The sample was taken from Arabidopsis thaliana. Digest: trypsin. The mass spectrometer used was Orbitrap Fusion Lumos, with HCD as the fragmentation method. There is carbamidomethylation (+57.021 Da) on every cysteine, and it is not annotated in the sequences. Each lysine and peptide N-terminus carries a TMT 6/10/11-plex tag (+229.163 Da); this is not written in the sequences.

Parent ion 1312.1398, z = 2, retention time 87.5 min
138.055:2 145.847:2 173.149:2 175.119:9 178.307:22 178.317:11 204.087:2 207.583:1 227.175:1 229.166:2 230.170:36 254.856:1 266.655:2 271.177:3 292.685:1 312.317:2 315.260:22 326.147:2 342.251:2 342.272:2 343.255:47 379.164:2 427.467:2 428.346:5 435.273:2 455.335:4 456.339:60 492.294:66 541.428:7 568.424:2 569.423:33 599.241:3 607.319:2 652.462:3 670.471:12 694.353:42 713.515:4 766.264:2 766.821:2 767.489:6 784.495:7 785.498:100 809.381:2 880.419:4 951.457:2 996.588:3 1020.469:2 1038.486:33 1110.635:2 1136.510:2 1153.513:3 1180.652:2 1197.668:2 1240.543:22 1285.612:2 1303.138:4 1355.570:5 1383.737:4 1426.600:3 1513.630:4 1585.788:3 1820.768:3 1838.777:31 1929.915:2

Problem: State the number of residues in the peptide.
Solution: Peptide length = 23 residues.

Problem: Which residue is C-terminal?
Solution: It is arginine (R).

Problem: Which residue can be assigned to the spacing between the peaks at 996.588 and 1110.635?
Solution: Between the peaks lies a gap of 114.047, matching asparagine (N), for which the residue mass is 114.043.

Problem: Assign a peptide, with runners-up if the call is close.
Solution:
1) ILITDPNNSADSDSAADSDGFLR (0.99)

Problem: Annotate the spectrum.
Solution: 175.119 y(1), 227.175 internal LI, 230.170 whole tag, 271.177 y(2)-17, 315.260 a(1), 326.147 internal PNN, 343.255 b(1), 428.346 a(2), 435.273 y(3), 456.339 b(2), 492.294 y(4), 541.428 a(3), 569.423 b(3), 599.241 internal PNNSAD, 607.319 y(5), 652.462 b(4)-18, 670.471 b(4), 694.353 y(6), 767.489 b(5)-18, 785.498 b(5), 809.381 y(7), 880.419 y(8), 951.457 y(9), 996.588 b(7), 1020.469 y(10)-18, 1038.486 y(10), 1110.635 b(8), 1153.513 y(11), 1180.652 b(9)-17, 1197.668 b(9), 1240.543 y(12), 1303.138 p-18^2+, 1355.570 y(13), 1383.737 b(11), 1426.600 y(14), 1513.630 y(15), 1585.788 b(13), 1820.768 y(18)-18, 1838.777 y(18), 1929.915 b(17)

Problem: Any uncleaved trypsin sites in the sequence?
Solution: There are none.

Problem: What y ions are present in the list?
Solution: y1, y3, y4, y5, y6, y7, y8, y9, y10, y11, y12, y13, y14, y15 and y18.